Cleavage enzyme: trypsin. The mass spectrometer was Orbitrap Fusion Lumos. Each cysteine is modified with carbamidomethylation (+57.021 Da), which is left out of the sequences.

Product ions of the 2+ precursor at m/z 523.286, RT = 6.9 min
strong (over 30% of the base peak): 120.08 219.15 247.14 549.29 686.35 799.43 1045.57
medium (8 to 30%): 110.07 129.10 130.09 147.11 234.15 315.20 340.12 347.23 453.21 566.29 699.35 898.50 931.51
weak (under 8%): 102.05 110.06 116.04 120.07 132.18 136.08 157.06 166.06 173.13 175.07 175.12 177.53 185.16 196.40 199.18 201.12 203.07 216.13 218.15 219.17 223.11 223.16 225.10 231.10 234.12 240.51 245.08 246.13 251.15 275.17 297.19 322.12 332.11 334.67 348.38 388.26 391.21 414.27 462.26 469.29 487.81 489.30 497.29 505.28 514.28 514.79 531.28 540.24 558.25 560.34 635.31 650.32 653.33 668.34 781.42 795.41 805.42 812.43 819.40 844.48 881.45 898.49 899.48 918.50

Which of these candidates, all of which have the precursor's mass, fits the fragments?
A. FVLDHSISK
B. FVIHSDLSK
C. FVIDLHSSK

B = FVIHSDLSK. Matches (b and y ions) = 10 for A, 12 for B and 8 for C.

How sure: 0.99
Ion assignments:
| m/z | ion |
|---|---|
| 110.07 | imm. H |
| 120.08 | imm. F |
| 129.10 | y1-H2O |
| 130.09 | y1-NH3 |
| 147.11 | y1 |
| 173.13 | internal LS-CO |
| 175.07 | internal SD-CO |
| 201.12 | internal LS |
| 203.07 | internal SD |
| 216.13 | y2-H2O |
| 219.15 | a2 |
| 223.16 | internal IH-CO |
| 225.10 | internal HS |
| 234.15 | y2 |
| 247.14 | b2 |
| 251.15 | internal IH |
| 334.67 | y6-H2O 2+ |
| 340.12 | internal HSD |
| 347.23 | y3 |
| 391.21 | y7-H2O 2+ |
| 453.21 | internal IHSD |
| 462.26 | y4 |
| 469.29 | a4 |
| 497.29 | b4 |
| 514.28 | prec-H2O 2+ |
| 531.28 | y5-H2O |
| 549.29 | y5 |
| 668.34 | y6-H2O |
| 686.35 | y6 |
| 699.35 | b6 |
| 781.42 | y7-H2O |
| 799.43 | y7 |
| 812.43 | b7 |
| 881.45 | b8-H2O |
| 898.50 | y8 |
| 1045.57 | prec |